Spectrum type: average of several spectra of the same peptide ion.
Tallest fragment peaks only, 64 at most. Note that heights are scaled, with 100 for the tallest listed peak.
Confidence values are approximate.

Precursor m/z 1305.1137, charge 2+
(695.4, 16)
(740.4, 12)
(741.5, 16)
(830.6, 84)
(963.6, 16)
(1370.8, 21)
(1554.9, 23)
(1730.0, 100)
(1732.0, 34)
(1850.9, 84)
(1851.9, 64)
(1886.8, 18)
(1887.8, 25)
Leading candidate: M(ox)QQGAGGLPAGAFGEGGNYPLPGSGFR
Assignment confidence: uncertain, 60%
Ion assignments:
  1850.9 y19+
  830.6 y8+
  1851.9 y19+ M+1
  1554.9 y15+
  1370.8 b15-H2O+
  741.5 b8-H2O+
  695.4 y14-H2O++

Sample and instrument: The sample was prepared from Zea mays. Note that fragmentation was by HCD. Fragment m/z values are accurate only to about 0.5.